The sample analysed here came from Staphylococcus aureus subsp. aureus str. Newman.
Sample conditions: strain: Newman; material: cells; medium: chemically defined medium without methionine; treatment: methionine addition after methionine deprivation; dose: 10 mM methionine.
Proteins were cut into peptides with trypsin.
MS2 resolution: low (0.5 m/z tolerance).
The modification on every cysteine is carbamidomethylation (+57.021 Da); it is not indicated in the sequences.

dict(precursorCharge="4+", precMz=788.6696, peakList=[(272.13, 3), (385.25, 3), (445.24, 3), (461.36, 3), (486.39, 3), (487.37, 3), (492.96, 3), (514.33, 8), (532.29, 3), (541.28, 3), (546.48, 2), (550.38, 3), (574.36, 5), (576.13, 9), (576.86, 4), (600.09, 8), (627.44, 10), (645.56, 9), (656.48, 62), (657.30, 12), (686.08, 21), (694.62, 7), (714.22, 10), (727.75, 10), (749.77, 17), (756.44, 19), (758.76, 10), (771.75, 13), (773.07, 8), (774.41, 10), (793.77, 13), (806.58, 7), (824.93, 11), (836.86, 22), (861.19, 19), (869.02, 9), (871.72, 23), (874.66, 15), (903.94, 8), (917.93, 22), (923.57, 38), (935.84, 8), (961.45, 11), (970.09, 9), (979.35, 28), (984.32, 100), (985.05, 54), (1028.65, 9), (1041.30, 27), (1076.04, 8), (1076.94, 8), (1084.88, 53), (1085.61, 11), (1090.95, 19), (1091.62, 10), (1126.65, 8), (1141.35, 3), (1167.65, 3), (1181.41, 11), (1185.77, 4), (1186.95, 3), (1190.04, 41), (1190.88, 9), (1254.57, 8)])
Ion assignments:
mz,ion
385.25,b4
486.39,y7^2
550.38,y8^2
600.09,y9^2
627.44,b6-18
645.56,b6
656.48,y16^3
714.22,y11^2
749.77,y12^2
771.75,b14^2
793.77,y20^3
836.86,y21^3
871.72,b8 or y14^2
874.66,y6
923.57,y23^3
935.84,y15^2
984.32,y16^2
1041.30,y17^2
1084.88,y18^2
1141.35,y19^2
1185.77,b11
1186.95,b11 iso1
1190.04,y20^2
1254.57,y21^2
Putative peptide: TVALFIEPISNPQMIAIDVKPYYQLCK (prob. 99%)
Mods: only the fixed ones
Molecular formula: C146H231N33O40S2
Calculated mass: 3150.6498 Da
Mass error: -0.1 ppm
Intensity explained: 54%
Bond coverage: 15 of 26
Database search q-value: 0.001
Residues the ladder does not order: T1-L4, F5-I6, Q13-M14, I17-D18, Y22-K27